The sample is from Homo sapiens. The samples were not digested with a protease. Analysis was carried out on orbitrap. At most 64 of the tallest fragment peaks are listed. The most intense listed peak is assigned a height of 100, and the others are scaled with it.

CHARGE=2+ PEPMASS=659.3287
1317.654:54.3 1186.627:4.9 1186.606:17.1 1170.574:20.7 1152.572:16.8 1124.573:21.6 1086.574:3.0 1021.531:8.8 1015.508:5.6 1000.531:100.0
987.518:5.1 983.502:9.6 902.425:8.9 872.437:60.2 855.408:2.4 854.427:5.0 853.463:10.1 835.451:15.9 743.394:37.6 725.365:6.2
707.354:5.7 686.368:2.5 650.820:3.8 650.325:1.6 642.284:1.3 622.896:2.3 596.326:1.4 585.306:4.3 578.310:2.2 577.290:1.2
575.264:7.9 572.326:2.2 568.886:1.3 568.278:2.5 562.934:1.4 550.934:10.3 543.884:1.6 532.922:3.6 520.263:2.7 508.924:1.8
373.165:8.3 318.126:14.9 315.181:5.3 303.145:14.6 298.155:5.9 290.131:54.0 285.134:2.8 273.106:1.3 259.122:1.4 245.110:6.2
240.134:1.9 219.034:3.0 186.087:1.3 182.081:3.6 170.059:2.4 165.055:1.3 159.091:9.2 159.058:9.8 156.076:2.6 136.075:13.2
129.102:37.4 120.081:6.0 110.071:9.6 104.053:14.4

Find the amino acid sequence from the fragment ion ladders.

The precursor at m/z 659.3287 with charge 2+ has a neutral mass of 1316.643 Da.

The y-ion series, read from the C-terminus, with a start of 19.018 (water plus a proton):
y2 303.145: +284.127 = a gap consistent with F + H
y4 572.326: +269.181 = a gap consistent with L/I + R
y5 686.368: +114.042 = N
y6 743.394: +57.026 = G
y7 872.437: +129.043 = E
y8 1000.531: +128.094 = K
y9 1186.606: +186.075 = W
Mass difference, last y ion to MH+: 131.04 = M

b series, N-terminal end first, starting from the mass of a proton (1.007):
b2 318.126: +317.119 = a gap consistent with M + W
b4 575.264: +257.138 = a gap consistent with E + K, or R + T
b? 902.425: +327.161 = a gap, not read here
b? 1015.508: +113.083 = L/I
b? 1152.572: +137.064 = H
From the last b ion to the whole peptide (MH+, less water): 147.07 = F

Across the two ladders, b 902.425 to the complement of y 572.326: 156.09 = R

Peptide matched to the spectrum: MWKEGNRIHF, computed mass 1316.645 Da. The steps do not tell L from I, so the letters chosen there are not shown by the ladders.

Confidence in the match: 0.99
Labelled peaks:
104.05	immonium M
110.07	immonium H
120.08	immonium F
159.09	immonium W
285.13	y2-H2O
290.13	a2
303.15	y2
315.18	internal-WK
318.13	b2
568.28	b9-NH3(2+)
572.33	y4
575.26	b4
650.33	parent-H2O(2+)
650.82	parent-NH3(2+)
686.37	y5
743.39	y6
854.43	y7-H2O
855.41	y7-NH3
872.44	y7
902.43	b7
983.50	y8-NH3
987.52	a8
1000.53	y8
1015.51	b8
1124.57	a9
1152.57	b9
1186.61	y9
1317.65	parent